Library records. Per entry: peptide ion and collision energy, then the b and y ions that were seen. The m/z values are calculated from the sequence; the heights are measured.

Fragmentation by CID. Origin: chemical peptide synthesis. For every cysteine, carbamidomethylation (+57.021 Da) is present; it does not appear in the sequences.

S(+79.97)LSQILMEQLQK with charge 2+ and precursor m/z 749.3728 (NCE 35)
{275.171, 8} = y2|{281.090, 7} = b2|{368.122, 4} = b3|{388.255, 15} = y3|{445.244, 3} = y7++|{496.180, 12} = b4|{501.786, 1} = y8++|{516.314, 35} = y4
{565.816, 13} = y9++|{609.264, 60} = b5|{645.357, 65} = y5|{722.348, 56} = b6|{776.397, 81} = y6|{853.389, 8} = b7|{889.481, 100} = y7|{982.432, 7} = b8
{1002.565, 39} = y8|{1110.490, 8} = b9|{1130.624, 15} = y9|{1217.656, 10} = y10|{1223.574, 8} = b10|{1351.633, 14} = b11

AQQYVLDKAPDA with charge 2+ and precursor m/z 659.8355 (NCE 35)
{200.103, 2} = b2|{302.135, 44} = y3|{328.162, 5} = b3|{373.172, 6} = y4|{473.753, 3} = b8++|{491.225, 6} = b4|{501.267, 10} = y5|{509.272, 5} = b9++
{557.798, 7} = b10++|{560.288, 7} = y10++|{590.293, 16} = b5|{615.312, 12} = b11++|{616.294, 27} = y6|{624.317, 6} = y11++|{703.377, 9} = b6|{729.378, 28} = y7
{818.404, 14} = b7|{828.446, 13} = y8|{946.499, 13} = b8|{991.509, 11} = y9|{1017.536, 100} = b9|{1119.568, 8} = y10

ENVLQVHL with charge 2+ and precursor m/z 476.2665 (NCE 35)
{244.093, 6} = b2|{269.161, 23} = y2|{305.190, 1} = y5++|{343.161, 9} = b3|{354.724, 8} = y6++|{368.229, 60} = y3|{410.719, 49} = b7++|{411.745, 15} = y7++
{456.245, 5} = b4|{496.288, 100} = y4|{584.304, 3} = b5|{609.372, 54} = y5|{683.372, 2} = b6|{708.440, 13} = y6|{820.431, 4} = b7

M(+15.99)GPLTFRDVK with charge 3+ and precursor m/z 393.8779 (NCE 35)
{147.113, 4} = y1|{205.064, 4} = b2|{246.181, 66} = y2|{332.692, 4} = y5++|{383.216, 11} = y6++|{439.758, 8} = y7++|{467.726, 100} = b8++|{488.285, 25} = y8++
{516.795, 13} = y9++|{517.309, 11} = y4

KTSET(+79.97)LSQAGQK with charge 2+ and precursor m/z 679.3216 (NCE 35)
{230.150, 10} = b2|{275.171, 5} = y2|{317.182, 2} = b3|{332.193, 18} = y3|{366.206, 2} = y7++|{403.230, 29} = y4|{414.181, 1} = b7++|{446.225, 19} = b4
{478.210, 3} = b8++|{513.729, 7} = b9++|{521.234, 3} = y9++|{531.289, 21} = y5|{542.240, 2} = b10++|{564.750, 4} = y10++|{606.269, 17} = b11++|{615.274, 21} = y11++
{618.321, 100} = y6|{627.239, 6} = b5|{731.405, 89} = y7|{740.323, 20} = b6|{827.355, 8} = b7|{912.419, 16} = y8|{955.413, 14} = b8|{1026.450, 11} = b9
{1041.461, 4} = y9|{1083.472, 8} = b10|{1128.493, 29} = y10|{1211.530, 31} = b11|{1229.541, 28} = y11

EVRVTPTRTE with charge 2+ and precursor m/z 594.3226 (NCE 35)
{229.118, 3} = b2|{249.108, 3} = y2|{341.698, 2} = b6++|{385.219, 13} = b3|{405.209, 2} = y3|{470.272, 35} = b8++|{480.267, 100} = y8++|{484.288, 8} = b4
{506.257, 13} = y4|{520.796, 39} = b9++|{529.801, 74} = y9++|{585.336, 73} = b5|{603.310, 20} = y5|{704.357, 17} = y6|{783.436, 8} = b7|{803.426, 33} = y7
{959.527, 7} = y8|{1040.585, 2} = b9